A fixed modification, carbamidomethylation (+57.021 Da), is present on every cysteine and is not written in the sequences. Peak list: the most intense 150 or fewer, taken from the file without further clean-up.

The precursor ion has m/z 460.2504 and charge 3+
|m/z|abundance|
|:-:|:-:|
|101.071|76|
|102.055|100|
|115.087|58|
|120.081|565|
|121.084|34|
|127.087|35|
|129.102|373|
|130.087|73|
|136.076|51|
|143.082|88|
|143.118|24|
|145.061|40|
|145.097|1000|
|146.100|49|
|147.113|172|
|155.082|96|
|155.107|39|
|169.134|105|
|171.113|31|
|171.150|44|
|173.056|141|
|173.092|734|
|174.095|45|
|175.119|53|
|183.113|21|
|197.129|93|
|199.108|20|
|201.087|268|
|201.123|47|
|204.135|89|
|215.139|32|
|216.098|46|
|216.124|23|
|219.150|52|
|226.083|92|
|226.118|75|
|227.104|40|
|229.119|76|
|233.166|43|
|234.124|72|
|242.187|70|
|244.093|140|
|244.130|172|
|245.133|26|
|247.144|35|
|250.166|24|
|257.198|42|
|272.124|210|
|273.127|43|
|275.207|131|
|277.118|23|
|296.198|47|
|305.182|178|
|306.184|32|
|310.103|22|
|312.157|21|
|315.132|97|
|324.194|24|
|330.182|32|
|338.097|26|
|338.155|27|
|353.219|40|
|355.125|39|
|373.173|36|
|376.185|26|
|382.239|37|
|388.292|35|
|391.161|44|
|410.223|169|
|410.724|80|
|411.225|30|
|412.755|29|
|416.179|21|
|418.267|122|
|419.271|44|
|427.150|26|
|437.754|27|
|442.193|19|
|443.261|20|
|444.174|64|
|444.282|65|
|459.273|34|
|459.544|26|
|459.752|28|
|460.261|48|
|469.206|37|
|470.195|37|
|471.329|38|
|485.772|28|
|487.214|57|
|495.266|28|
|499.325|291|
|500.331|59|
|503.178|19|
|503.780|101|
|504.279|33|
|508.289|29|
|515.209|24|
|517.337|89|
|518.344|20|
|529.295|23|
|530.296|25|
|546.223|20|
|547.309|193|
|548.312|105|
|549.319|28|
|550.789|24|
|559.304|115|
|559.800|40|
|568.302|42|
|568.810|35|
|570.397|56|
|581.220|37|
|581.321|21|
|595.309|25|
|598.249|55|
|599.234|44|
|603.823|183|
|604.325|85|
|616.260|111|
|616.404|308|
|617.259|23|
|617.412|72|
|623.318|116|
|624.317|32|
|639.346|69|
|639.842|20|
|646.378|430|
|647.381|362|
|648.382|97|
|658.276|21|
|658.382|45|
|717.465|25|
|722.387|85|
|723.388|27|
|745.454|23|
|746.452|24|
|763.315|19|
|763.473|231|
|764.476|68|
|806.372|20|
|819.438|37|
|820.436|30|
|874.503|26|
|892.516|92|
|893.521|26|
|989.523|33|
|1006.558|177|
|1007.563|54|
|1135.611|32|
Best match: TAAENEFVT(fo)LKK
Confidence: probable
Calculated mass: 1377.7140 Da
Explained intensity: 64%
Bond coverage: 11 of 11
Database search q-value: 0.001
Neutral mass: 1377.729 Da
Explained peaks: 147.113 -> y1 | 275.207 -> y2 | 388.292 -> y3 | 517.337 -> y4 | 616.404 -> y5 | 763.473 -> y6 | 382.239 -> y6^2+ | 892.516 -> y7 | 1006.558 -> y8 | 503.780 -> y8^2+ | 1135.611 -> y9 | 568.302 -> y9^2+ | 603.823 -> y10^2+ | 639.346 -> y11^2+ | 173.092 -> b2 | 244.130 -> b3 | 373.173 -> b4 | 487.214 -> b5 | 616.260 -> b6 | 129.102 -> y1-H2O | 130.087 -> y1-NH3 | 257.198 -> y2-H2O | 499.325 -> y4-H2O | 250.166 -> y4-H2O^2+ | 746.452 -> y6-NH3 | 874.503 -> y7-H2O | 437.754 -> y7-H2O^2+ | 989.523 -> y8-NH3 | 495.266 -> y8-NH3^2+ | 559.304 -> y9-H2O^2+ | 595.309 -> y10-NH3^2+ | 155.082 -> b2-H2O | 226.118 -> b3-H2O | 469.206 -> b5-H2O | 598.249 -> b6-H2O | 599.234 -> b6-NH3 | 145.097 -> a2 | 115.087 -> int. AA-CO | 143.082 -> int. AA | 201.087 -> int. AE | 201.123 -> int. VT(fo)-CO | 216.098 -> int. EN-CO | 219.150 -> int. FV-CO | 226.083 -> int. EN-H2O | 229.119 -> int. VT(fo) | 242.187 -> int. LK | 244.093 -> int. EN | 247.144 -> int. FV | 272.124 -> int. AAE | 277.118 -> int. EF | 315.132 -> int. AEN | 376.185 -> int. EFV | 391.161 -> int. NEF | 444.174 -> int. AENE | 102.055 -> imm(E) | 120.081 -> imm(F) | 121.084 -> imm(F) M+1 | 146.100 -> a2 M+1 | 174.095 -> b2 M+1 | 245.133 -> b3 M+1 | 273.127 -> int. AAE M+1 | 500.331 -> y4-H2O M+1 | 504.279 -> y8^2+ M+1 | 518.344 -> y4 M+1 | 604.325 -> y10^2+ M+1 | 617.259 -> b6 M+1 | 617.412 -> y5 M+1 | 764.476 -> y6 M+1 | 893.521 -> y7 M+1 | 1007.563 -> y8 M+1

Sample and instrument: The sample material stems from Mus musculus. Sample details: strain: BCL-1; material: B cell line cells; treatment: Siglec-E-Fc bait; extract: streptavidin-enriched biotinylated proteins; fraction: gel area 1. Digestion enzyme: trypsin. Run on Orbitrap Fusion, fragmented with HCD.